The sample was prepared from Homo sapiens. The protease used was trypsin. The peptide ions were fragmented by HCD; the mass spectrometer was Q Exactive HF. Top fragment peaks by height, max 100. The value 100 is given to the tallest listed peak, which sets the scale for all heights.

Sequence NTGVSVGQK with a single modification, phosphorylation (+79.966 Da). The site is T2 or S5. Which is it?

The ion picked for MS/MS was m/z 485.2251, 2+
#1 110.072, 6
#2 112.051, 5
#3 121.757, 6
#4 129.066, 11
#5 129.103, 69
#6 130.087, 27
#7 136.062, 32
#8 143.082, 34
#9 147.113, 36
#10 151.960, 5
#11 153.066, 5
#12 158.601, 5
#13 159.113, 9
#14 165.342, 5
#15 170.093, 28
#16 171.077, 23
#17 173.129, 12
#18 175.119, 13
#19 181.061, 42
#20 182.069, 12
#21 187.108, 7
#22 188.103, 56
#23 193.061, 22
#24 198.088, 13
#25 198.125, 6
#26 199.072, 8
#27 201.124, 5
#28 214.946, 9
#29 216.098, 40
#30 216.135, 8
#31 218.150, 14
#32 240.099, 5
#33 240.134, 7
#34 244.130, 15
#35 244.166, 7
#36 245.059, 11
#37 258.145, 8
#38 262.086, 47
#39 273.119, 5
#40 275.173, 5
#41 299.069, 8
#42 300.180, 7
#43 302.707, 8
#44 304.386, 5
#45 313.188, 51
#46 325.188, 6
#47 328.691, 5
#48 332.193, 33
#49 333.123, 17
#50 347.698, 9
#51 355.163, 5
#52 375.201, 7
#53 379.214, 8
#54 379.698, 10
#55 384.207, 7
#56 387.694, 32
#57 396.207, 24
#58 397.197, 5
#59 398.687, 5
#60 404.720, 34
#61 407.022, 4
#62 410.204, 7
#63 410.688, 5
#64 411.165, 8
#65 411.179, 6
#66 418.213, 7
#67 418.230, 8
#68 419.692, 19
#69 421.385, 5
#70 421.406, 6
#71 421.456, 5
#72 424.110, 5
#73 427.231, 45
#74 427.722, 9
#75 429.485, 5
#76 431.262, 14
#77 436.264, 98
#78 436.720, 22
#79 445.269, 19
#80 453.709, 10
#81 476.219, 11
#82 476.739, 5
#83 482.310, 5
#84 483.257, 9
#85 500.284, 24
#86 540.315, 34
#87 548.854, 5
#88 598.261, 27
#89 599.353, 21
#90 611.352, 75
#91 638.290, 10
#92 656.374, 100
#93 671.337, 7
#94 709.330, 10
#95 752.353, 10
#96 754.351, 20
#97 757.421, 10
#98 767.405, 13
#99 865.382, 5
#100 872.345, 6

The location is S5: NTGVS(+79.97)VGQK. ion(s): b2 at 216.098, y5 at 598.261 and y7 at 754.351 | fits: S5 | does not fit: T2.

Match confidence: firm, 99%
Peaks accounted for:
m/z 147.113: y1
m/z 275.173: y2
m/z 332.193: y3
m/z 431.262: y4
m/z 216.135: y4++
m/z 598.261: y5
m/z 754.351: y7
m/z 216.098: b2
m/z 273.119: b3
m/z 129.103: y1-H2O
m/z 130.087: y1-NH3
m/z 258.145: y2-NH3
m/z 500.284: y5-H3PO4
m/z 599.353: y6-H3PO4
m/z 300.180: y6-H3PO4++
m/z 656.374: y7-H3PO4
m/z 328.691: y7-H3PO4++
m/z 757.421: y8-H3PO4
m/z 379.214: y8-H3PO4++
m/z 419.692: y8-NH3++
m/z 198.088: b2-H2O
m/z 199.072: b2-NH3
m/z 355.163: b4-NH3
m/z 188.103: a2
m/z 476.219: parent-H2O++